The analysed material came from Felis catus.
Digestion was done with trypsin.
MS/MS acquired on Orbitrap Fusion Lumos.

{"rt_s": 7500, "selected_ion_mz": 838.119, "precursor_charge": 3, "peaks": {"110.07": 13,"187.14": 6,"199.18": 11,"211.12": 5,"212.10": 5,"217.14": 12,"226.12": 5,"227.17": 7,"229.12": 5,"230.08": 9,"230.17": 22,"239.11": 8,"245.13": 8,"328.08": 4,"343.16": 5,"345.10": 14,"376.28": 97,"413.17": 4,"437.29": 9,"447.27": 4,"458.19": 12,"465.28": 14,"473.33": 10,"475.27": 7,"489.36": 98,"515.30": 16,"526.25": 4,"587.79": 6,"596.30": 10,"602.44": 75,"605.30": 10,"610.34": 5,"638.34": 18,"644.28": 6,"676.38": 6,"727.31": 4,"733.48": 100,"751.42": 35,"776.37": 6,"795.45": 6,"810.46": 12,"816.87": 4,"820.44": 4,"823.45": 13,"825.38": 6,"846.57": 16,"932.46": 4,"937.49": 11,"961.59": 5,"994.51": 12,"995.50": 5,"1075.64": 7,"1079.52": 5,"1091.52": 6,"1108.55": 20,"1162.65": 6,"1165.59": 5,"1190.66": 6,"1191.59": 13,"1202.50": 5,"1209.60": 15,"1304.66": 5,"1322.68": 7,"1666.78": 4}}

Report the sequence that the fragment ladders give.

The neutral mass is 2511.335 Da for the 3+ precursor at m/z 838.119.

Starting from water plus a proton (19.018), the y series reads from the C-terminus:
y1 376.28: +357.26 = K(+229.16)
y2 489.36: +113.08 = L/I
y3 602.44: +113.08 = L/I
y4 733.48: +131.04 = M
y5 846.57: +113.09 = L/I
y6 961.59: +115.02 = D
y7 1075.64: +114.05 = N
y8 1190.66: +115.02 = D
From the last y ion to the intact peptide (MH+): 1321.68 = a gap, left open

Stepping through the b ions from the N-terminus, beginning from a proton (1.007):
b2 227.17: +226.16 = possibly L/I + L/I
b4 465.28: +238.11 = a gap that fits H + T (order open)
b6 676.38: +211.10 = a gap that fits N + P (order open)
b7 823.45: +147.07 = F
b8 937.49: +114.04 = N
b9 994.51: +57.02 = G
b10 1108.55: +114.04 = N
b11 1209.60: +101.05 = T
b12 1322.68: +113.08 = L/I
b? 1666.78: +344.10 = a gap, left open

Result: [226.16 Da][238.11 Da][211.10 Da]FNGNTLDNDLMLLK(+229.16), incomplete where a mass is shown. L is written for L/I.

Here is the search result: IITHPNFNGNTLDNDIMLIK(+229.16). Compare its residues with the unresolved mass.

II accounts for the 226.16 gap (calc. 226.168).
TH accounts for the 238.11 gap (calc. 238.107).
PN accounts for the 211.10 gap (calc. 211.096).
Peptide mass: 2511.336 Da (calculated).

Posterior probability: 0.99
Annotated peaks: imm H = 110.07 | a2 = 199.18 | int. TH-CO = 211.12 | int. PN = 212.10 | int. IM-CO = 217.14 | b2 = 227.17 | int. LD = 229.12 | int. DN = 230.08 | whole tag = 230.17 | int. TH = 239.11 | int. IM = 245.13 | int. LDN = 343.16 | int. DND = 345.10 | y1 = 376.28 | a4 = 437.29 | b4-H2O = 447.27 | int. LDND = 458.19 | b4 = 465.28 | y2 = 489.36 | b11-H2O 2+ = 596.30 | y3 = 602.44 | b11 2+ = 605.30 | int. PNFNGN = 644.28 | b6 = 676.38 | y4 = 733.48 | a7 = 795.45 | b7 = 823.45 | b15-NH3 2+ = 825.38 | y5 = 846.57 | b8 = 937.49 | y6 = 961.59 | b9 = 994.51 | y7 = 1075.64 | b10-NH3 = 1091.52 | b10 = 1108.55 | y8 = 1190.66 | b11-H2O = 1191.59 | b11 = 1209.60 | b12 = 1322.68 | b15 = 1666.78